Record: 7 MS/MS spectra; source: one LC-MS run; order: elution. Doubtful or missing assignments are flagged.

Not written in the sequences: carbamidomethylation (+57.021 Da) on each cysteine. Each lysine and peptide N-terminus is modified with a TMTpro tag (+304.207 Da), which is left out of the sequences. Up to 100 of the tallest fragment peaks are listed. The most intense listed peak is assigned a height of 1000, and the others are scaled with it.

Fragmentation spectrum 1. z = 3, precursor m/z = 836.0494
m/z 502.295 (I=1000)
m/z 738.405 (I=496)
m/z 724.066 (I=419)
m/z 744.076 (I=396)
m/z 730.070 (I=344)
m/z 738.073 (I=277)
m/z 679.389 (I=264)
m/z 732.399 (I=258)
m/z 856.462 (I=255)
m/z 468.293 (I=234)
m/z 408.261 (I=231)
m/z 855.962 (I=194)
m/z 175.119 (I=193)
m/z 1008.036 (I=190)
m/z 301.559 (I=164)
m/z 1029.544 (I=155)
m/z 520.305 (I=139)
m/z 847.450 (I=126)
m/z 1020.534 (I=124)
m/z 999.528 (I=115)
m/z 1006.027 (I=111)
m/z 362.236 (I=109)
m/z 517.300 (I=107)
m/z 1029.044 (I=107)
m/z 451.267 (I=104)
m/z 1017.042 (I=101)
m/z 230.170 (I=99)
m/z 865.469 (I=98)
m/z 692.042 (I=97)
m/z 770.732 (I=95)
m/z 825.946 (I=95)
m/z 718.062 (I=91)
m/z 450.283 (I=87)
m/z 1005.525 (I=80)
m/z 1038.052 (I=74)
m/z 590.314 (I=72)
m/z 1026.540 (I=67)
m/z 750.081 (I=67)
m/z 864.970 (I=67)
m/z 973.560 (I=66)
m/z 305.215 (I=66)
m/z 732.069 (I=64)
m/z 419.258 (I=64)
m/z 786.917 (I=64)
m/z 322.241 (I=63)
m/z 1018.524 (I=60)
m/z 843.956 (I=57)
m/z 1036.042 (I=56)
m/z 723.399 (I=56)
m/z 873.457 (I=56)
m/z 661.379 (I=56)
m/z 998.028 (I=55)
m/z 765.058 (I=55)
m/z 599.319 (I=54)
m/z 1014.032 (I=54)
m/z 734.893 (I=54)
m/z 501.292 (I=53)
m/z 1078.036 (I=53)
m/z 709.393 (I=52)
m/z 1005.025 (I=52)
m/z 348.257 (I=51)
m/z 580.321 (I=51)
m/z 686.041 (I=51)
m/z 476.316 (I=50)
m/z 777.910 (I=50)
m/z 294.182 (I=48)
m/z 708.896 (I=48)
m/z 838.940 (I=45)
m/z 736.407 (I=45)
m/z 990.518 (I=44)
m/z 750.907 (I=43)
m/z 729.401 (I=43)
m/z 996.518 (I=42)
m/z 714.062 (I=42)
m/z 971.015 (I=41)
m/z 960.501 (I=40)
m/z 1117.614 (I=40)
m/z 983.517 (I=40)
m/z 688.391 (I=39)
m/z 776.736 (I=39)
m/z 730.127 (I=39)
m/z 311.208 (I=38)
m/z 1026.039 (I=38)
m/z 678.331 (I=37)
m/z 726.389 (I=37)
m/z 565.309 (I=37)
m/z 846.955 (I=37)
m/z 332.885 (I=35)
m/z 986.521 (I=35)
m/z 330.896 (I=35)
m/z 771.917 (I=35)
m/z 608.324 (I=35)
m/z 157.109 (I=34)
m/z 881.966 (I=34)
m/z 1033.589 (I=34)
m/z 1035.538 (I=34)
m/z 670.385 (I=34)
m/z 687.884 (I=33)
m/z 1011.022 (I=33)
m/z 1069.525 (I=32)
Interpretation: GGT[+79.9663]PAGS[+79.9663]TRGS[+79.9663]PTRPNPPVR
Posterior probability: 0.65
Other contenders: GGTPAGS[+79.9663]T[+79.9663]RGS[+79.9663]PTRPNPPVR (confidence 0.20); GGT[+79.9663]PAGST[+79.9663]RGS[+79.9663]PTRPNPPVR (confidence 0.05)
The peaks do not settle the modification site.
Interpreted peaks (first sequence): 502.30 (b3-H3PO4), 679.39 (y6), 468.29 (y4), 175.12 (y1), 362.24 (b1), 517.30 (y9^2), 451.27 (y4-NH3), 450.28 (y4-H2O), 305.22 (tag ion), 419.26 (b2), 709.39 (y13-H3PO4^2 isotope), 580.32 (y11-H3PO4^2), 294.18 (internal PPV), 708.90 (y13-H3PO4^2), 565.31 (y5-NH3), 157.11 (y1-H2O), 1033.59 (y9), 670.39 (b5-H3PO4)

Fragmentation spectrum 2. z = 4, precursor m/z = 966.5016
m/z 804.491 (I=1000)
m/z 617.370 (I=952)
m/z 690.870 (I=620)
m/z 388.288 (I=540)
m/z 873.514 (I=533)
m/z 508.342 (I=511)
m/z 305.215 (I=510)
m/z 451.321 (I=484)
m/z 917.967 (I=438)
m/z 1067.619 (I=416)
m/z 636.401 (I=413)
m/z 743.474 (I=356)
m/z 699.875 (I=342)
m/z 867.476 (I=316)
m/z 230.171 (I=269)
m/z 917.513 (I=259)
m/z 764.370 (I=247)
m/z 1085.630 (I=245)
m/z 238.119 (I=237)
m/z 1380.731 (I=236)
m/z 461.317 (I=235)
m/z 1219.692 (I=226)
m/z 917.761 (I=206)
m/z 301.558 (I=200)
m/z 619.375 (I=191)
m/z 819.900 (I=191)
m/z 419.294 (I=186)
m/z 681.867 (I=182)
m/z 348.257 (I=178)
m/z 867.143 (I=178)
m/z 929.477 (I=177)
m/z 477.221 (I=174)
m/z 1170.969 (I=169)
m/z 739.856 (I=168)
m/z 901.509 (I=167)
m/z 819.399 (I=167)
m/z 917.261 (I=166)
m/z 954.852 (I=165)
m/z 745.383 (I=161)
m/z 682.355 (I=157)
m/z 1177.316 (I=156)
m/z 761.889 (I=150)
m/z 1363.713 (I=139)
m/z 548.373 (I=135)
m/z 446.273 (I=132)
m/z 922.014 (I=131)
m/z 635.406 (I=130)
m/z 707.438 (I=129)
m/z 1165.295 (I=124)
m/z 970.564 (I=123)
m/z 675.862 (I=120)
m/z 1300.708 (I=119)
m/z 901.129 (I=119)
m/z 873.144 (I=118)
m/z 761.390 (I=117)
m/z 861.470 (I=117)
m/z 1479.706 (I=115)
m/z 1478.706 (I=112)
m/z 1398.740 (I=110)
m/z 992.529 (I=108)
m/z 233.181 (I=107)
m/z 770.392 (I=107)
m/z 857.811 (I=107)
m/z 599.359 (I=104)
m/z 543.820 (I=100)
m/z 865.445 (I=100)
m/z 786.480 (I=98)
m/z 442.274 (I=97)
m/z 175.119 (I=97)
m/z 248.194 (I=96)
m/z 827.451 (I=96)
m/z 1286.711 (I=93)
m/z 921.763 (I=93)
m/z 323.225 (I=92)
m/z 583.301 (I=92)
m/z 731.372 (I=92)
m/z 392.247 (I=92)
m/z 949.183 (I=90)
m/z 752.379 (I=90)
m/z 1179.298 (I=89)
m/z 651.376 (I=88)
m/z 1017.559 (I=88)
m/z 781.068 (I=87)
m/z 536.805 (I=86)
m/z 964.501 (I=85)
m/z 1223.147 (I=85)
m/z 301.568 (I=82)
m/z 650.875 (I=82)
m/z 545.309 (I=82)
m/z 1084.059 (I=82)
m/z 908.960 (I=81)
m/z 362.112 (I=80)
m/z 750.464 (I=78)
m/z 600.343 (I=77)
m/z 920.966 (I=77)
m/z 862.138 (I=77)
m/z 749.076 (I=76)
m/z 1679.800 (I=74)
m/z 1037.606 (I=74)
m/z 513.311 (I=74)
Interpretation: RSS[+79.9663]PSNRPPDGPGHQPAAAKPPS[+79.9663]PAQGK as its M+1 isotope
Posterior probability: 0.70
Other contenders: RS[+79.9663]SPSNRPPDGPGHQPAAAKPPS[+79.9663]PAQGK as its M+1 isotope (confidence 0.15); RSSPS[+79.9663]NRPPDGPGHQPAAAKPPS[+79.9663]PAQGK as its M+1 isotope (confidence 0.05)
The peaks do not settle the modification site.
Interpreted peaks (first sequence): 804.49 (y5), 617.37 (b3-H3PO4), 690.87 (b10-H3PO4^2), 873.51 (y6-H3PO4), 508.34 (y2), 305.22 (tag ion), 451.32 (y1), 1067.62 (y8-H3PO4), 636.40 (y3), 743.47 (internal PAAAK), 1380.73 (b10-H3PO4), 461.32 (b1), 619.38 (y3-NH3), 739.86 (b10^2), 707.44 (y4), 970.56 (y7-H3PO4), 1479.71 (b10 isotope), 1478.71 (b10), 583.30 (y8^2), 964.50 (b22^3), 1084.06 (b19-H3PO4^2), 362.11 (internal PPS[+79.9663]), 750.46 (y9-H3PO4^2)

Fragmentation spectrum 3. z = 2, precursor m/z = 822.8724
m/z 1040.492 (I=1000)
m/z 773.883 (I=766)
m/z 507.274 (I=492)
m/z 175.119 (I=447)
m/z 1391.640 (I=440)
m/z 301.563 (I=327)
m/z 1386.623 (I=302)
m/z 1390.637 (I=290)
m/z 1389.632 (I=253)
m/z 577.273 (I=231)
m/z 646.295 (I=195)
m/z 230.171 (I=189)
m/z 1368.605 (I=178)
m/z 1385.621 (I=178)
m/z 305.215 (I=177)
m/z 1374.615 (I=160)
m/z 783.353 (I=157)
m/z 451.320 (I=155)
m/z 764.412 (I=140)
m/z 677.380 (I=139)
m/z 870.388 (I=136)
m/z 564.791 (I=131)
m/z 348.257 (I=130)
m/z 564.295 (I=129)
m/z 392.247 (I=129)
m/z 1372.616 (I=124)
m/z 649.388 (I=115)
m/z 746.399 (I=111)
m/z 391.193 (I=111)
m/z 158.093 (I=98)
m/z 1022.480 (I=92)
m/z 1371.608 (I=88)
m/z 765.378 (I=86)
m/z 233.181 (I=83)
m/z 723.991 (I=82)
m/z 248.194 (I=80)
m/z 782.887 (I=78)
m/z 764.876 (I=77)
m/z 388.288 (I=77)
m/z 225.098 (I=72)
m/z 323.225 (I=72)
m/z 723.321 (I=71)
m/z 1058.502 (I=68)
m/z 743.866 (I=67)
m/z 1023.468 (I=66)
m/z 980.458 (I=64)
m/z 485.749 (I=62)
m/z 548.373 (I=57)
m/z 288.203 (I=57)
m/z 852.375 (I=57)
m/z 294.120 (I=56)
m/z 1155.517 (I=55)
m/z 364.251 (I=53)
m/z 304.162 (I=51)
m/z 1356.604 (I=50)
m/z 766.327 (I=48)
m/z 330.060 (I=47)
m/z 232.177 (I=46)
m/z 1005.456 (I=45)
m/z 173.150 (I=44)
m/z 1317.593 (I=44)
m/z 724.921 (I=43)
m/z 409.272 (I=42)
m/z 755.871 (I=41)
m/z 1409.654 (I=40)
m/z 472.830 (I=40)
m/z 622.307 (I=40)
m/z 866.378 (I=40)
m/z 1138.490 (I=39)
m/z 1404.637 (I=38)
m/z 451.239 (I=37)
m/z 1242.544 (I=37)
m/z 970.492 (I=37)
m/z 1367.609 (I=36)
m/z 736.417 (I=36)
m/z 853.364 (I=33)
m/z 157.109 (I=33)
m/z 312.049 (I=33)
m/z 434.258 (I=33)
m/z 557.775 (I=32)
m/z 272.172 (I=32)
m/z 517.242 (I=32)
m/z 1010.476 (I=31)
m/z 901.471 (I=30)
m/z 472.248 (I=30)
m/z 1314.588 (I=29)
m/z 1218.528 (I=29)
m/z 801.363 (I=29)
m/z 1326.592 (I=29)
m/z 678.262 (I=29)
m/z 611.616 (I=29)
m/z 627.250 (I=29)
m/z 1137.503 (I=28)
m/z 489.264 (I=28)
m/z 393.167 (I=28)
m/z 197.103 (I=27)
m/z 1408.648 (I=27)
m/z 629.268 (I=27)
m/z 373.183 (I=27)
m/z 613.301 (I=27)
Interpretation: SN[+0.9840]GLS[+79.9663]HSWSER
Posterior probability: 0.90
Interpreted peaks: 1040.49 (y9-H3PO4), 773.88 (parent-H3PO4^2), 507.27 (b2), 175.12 (y1), 577.27 (y4), 646.30 (y5-H2O), 305.22 (tag ion), 783.35 (y6-H2O), 677.38 (b4), 870.39 (y7-H3PO4), 564.30 (b3), 392.25 (b1), 649.39 (a4), 746.40 (b5-H3PO4), 391.19 (y3), 158.09 (y1-NH3), 225.10 (internal HS), 485.75 (b7-H3PO4^2), 1155.52 (y10-H3PO4), 364.25 (a1), 304.16 (y2), 622.31 (b9-H3PO4^2), 970.49 (b7-H3PO4), 157.11 (y1-H2O), 801.36 (y6), 627.25 (y10^2), 489.26 (b2-H2O), 197.10 (internal HS-CO), 373.18 (y3-H2O)

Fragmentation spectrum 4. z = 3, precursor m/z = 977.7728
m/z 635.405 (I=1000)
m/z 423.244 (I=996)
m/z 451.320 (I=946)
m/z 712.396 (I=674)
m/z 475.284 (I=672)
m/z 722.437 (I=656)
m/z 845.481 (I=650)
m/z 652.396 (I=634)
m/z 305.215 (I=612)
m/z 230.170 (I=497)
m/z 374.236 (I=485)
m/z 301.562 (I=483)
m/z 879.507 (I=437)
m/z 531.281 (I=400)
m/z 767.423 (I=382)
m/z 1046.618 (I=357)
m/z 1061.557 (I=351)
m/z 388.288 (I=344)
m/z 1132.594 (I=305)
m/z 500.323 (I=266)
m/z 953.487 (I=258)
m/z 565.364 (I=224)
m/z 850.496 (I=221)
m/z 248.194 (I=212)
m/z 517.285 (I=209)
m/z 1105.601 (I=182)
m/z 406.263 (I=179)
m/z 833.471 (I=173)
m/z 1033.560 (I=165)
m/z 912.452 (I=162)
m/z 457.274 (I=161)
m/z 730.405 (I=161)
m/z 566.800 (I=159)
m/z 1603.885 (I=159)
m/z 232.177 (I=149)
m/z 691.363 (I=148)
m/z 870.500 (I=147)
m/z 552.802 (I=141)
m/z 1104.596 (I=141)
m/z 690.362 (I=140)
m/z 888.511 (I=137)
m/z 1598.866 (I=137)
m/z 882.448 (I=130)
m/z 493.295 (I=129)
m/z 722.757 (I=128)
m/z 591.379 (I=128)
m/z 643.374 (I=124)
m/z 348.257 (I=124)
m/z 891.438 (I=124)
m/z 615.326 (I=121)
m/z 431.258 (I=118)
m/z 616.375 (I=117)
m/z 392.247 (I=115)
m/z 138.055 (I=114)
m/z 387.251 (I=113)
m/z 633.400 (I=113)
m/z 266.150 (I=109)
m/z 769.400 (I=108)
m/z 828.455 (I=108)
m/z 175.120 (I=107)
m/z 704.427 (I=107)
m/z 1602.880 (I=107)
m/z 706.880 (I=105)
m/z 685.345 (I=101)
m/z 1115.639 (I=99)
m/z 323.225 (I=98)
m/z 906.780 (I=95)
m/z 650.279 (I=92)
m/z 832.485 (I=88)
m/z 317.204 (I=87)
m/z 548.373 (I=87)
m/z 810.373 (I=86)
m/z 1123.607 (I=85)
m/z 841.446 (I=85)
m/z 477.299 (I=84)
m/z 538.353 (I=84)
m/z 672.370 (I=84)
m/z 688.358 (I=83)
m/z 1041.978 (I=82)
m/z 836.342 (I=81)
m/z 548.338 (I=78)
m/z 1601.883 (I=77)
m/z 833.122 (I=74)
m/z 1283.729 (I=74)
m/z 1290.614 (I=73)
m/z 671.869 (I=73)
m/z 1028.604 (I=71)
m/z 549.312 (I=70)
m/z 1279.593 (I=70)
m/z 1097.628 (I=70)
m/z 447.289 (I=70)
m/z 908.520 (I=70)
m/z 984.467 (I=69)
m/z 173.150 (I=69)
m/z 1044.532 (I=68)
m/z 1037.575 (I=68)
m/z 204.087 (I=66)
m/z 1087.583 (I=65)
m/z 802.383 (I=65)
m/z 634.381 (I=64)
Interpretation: TARPN[+0.9840]SEAPLSGS[+79.9663]EDADDS[+79.9663]NK as its M+1 isotope
Posterior probability: 0.70
Other contenders: none of these (confidence 0.30)
Interpreted peaks: 423.24 (b5^2), 451.32 (y1), 845.48 (b5), 305.22 (tag ion), 531.28 (b7^2), 1061.56 (b7), 1132.59 (b8), 565.36 (y2), 1105.60 (a8 isotope), 406.26 (b1), 1033.56 (a7), 566.80 (b8^2), 1104.60 (a8), 615.33 (b9^2), 616.38 (b3-NH3), 633.40 (b3), 828.46 (b5-NH3), 317.20 (b3^2), 477.30 (b2), 672.37 (b10^2 isotope), 548.34 (y2-NH3), 671.87 (b10^2), 1044.53 (b7-NH3), 634.38 (y3-H3PO4)

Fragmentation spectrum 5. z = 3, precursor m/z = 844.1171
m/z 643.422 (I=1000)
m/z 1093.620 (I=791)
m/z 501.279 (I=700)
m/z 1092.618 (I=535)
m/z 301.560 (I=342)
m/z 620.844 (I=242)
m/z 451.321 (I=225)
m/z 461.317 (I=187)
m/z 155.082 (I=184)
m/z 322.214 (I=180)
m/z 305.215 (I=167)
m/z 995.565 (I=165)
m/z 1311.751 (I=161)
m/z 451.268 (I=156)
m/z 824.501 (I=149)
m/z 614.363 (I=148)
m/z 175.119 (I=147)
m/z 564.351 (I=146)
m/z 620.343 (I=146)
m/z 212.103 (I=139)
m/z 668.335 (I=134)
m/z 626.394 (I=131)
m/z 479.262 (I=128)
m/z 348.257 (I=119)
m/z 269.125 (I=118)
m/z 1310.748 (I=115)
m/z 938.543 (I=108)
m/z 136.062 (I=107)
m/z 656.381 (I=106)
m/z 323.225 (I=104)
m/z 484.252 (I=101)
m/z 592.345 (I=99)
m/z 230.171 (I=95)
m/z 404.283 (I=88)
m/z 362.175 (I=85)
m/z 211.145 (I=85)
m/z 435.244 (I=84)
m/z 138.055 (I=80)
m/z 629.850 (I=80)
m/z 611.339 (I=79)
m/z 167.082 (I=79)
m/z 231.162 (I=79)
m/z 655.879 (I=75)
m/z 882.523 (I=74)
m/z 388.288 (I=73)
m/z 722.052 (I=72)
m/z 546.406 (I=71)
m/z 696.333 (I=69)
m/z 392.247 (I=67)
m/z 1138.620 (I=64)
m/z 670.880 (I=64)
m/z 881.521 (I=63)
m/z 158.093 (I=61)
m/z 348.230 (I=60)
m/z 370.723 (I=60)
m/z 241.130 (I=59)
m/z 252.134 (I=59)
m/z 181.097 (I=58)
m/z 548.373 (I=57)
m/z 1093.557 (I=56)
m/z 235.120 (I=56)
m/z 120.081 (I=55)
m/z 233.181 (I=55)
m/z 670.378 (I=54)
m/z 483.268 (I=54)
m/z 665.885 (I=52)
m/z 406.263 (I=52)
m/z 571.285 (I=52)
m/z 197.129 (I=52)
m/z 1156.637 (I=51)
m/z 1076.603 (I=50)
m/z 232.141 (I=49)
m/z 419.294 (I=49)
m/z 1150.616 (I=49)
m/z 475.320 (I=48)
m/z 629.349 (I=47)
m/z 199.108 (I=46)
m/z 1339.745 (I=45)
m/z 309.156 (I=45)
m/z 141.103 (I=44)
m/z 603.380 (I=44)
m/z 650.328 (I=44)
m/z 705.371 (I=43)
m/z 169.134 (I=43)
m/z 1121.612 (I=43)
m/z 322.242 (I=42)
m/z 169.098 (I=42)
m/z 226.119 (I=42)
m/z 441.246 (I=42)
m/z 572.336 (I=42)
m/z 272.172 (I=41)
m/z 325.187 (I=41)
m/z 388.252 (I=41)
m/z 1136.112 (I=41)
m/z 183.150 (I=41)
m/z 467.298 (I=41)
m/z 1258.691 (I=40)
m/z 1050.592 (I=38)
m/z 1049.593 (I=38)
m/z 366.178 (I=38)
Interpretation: RLS[+79.9663]PPGGSGSGVPGGGPLLPTAGR as its M+2 isotope
Posterior probability: 0.95
Interpreted peaks: 643.42 (b3-H3PO4), 1093.62 (y12 isotope), 501.28 (y5), 1092.62 (y12), 620.84 (b11-H3PO4^2 isotope), 461.32 (b1), 322.21 (b3-H3PO4^2), 305.22 (tag ion), 995.57 (y11), 824.50 (y8), 614.36 (y6), 175.12 (y1), 620.34 (b11-H3PO4^2), 212.10 (internal PGG), 479.26 (internal PGGGPL), 269.13 (internal PGGG), 938.54 (y10), 484.25 (y5-NH3), 231.16 (b1^2), 882.52 (y9 isotope), 546.41 (a2), 881.52 (y9), 158.09 (y1-NH3), 252.13 (internal PPG), 483.27 (y5-H2O), 232.14 (y2), 309.16 (internal PPGG), 325.19 (internal GGPL), 366.18 (internal PGGGP)

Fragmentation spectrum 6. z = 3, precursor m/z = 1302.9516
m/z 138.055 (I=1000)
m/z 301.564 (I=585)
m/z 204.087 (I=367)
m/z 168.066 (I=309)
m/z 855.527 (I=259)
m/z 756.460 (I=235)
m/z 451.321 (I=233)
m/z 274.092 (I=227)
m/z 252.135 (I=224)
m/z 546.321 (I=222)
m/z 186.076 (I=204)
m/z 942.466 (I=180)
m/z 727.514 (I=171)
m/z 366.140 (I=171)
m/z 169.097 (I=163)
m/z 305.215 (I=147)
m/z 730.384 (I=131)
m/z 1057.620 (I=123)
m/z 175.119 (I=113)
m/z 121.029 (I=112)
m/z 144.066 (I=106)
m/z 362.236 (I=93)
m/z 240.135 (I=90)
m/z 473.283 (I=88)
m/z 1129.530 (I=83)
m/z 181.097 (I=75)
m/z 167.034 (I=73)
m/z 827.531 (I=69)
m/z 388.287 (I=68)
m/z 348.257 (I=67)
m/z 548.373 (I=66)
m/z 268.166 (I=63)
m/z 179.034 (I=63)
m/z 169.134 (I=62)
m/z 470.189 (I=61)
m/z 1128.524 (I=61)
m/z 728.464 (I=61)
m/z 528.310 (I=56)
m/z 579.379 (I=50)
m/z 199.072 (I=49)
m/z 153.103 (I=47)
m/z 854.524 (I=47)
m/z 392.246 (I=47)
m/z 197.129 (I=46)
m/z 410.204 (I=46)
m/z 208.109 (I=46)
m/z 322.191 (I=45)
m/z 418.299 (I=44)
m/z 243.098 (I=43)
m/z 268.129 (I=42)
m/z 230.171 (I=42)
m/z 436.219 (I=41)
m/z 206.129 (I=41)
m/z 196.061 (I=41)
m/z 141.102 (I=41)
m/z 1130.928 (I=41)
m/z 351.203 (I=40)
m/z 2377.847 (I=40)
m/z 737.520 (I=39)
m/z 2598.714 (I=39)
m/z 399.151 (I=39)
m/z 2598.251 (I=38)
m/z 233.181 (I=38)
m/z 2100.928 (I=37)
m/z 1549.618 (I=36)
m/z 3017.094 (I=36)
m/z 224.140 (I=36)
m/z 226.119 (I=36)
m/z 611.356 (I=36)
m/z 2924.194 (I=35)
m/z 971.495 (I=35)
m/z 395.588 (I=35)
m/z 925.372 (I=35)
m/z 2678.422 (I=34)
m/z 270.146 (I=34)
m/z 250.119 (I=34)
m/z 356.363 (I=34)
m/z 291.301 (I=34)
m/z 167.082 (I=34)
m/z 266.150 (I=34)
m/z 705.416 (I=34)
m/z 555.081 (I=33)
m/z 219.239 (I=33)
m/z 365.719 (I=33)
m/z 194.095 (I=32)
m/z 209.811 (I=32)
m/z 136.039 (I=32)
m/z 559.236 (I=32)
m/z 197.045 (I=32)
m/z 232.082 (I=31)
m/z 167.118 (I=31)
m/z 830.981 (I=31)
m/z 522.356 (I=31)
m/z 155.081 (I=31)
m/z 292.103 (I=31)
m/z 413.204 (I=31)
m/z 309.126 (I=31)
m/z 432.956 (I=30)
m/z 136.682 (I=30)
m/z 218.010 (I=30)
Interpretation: GPSPLVTM[+15.9949]T[+79.9663]PAVPAVTPVDEESSDGEPDQEAVQR as its M+1 isotope
Posterior probability: 0.25
Other contenders: GPSPLVTM[+15.9949]TPAVPAVT[+79.9663]PVDEESSDGEPDQEAVQR as its M+1 isotope (confidence 0.20); GPSPLVTM[+15.9949]TPAVPAVTPVDEESS[+79.9663]DGEPDQEAVQR as its M+1 isotope (confidence 0.20); GPSPLVTM[+15.9949]TPAVPAVTPVDEES[+79.9663]SDGEPDQEAVQR as its M+1 isotope (confidence 0.15); none of these (confidence 0.20)
The peaks do not settle the modification site.
Interpreted peaks (first sequence): 855.53 (b6), 756.46 (b5), 546.32 (b3), 942.47 (y8), 305.22 (tag ion), 730.38 (y6), 175.12 (y1), 362.24 (b1), 473.28 (y4), 1129.53 (y10 isotope), 827.53 (a6), 1128.52 (y10), 728.46 (a5), 528.31 (b3-H2O)

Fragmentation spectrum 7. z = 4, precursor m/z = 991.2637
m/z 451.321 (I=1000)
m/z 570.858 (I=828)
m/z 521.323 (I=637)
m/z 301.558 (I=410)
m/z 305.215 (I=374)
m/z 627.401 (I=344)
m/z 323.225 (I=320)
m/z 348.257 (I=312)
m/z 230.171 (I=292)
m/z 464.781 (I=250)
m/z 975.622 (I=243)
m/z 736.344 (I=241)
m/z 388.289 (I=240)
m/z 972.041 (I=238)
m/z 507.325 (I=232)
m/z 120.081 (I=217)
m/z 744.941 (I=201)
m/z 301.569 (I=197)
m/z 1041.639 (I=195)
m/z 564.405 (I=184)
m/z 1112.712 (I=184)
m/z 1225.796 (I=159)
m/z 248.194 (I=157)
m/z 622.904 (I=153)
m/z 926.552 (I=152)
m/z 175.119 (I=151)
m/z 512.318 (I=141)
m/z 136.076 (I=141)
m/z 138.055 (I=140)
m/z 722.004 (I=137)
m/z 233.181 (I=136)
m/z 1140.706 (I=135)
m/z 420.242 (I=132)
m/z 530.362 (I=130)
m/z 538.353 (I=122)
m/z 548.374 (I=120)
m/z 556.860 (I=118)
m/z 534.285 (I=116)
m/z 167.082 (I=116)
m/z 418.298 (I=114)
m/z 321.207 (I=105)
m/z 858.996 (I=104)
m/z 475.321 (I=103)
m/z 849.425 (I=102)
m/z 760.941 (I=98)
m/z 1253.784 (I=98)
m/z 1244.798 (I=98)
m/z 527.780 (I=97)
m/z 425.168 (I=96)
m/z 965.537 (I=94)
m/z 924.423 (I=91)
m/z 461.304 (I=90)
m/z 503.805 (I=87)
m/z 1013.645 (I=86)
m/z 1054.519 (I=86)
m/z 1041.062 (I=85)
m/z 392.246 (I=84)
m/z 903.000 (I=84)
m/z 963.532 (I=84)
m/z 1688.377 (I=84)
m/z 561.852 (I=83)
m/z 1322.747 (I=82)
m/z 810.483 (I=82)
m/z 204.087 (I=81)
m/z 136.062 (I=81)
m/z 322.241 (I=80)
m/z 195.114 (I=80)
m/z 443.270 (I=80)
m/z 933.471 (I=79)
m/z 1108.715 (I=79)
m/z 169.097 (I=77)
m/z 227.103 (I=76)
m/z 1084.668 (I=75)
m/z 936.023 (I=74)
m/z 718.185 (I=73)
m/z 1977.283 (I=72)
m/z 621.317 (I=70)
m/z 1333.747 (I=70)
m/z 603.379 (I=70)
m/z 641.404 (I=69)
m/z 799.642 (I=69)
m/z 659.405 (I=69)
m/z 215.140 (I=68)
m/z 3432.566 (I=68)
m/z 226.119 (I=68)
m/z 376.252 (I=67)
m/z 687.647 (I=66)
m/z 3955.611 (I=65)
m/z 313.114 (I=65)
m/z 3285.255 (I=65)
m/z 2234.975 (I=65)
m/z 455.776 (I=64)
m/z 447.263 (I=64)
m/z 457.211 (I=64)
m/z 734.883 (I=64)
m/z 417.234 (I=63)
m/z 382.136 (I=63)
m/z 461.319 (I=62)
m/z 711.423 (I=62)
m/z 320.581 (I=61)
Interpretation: RPTPATLVLTS[+79.9663]DQSS[+79.9663]PEIDEDRIPNSLLK as its M+1 isotope
Posterior probability: 0.35
Other contenders: RPTPATLVLTSDQS[+79.9663]S[+79.9663]PEIDEDRIPNSLLK as its M+1 isotope (confidence 0.35); RPTPATLVLT[+79.9663]SDQSS[+79.9663]PEIDEDRIPNSLLK as its M+1 isotope (confidence 0.10); RPTPATLVLTS[+79.9663]DQS[+79.9663]SPEIDEDRIPNSLLK as its M+1 isotope (confidence 0.05); none of these (confidence 0.15)
The peaks do not settle the modification site.
Interpreted peaks (first sequence): 451.32 (y1), 570.86 (b8^2), 521.32 (b7^2), 305.22 (tag ion), 627.40 (b9^2), 464.78 (b6^2), 975.62 (y6), 972.04 (y14^2), 744.94 (y10^2), 1041.64 (b7), 564.41 (y2), 1112.71 (a8), 1225.80 (a9), 622.90 (y8^2), 512.32 (b7-H2O^2), 1140.71 (b8), 321.21 (b3-H2O^2), 859.00 (y12^2), 1253.78 (b9), 1244.80 (y8), 1013.65 (a7), 963.53 (y14-NH3^2), 561.85 (b8-H2O^2), 810.48 (b5-NH3), 641.40 (b3-H2O), 455.78 (b6-H2O^2), 382.14 (internal LTS[+79.9663]), 461.32 (b1)

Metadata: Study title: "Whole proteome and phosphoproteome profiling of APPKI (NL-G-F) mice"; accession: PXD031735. Biological source: Mus musculus. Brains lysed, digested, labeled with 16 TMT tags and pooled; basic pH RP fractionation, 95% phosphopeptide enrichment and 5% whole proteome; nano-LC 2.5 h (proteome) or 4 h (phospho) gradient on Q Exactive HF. The sample: material: brain. Enzyme: trypsin. Acquisition: HCD on Q Exactive HF.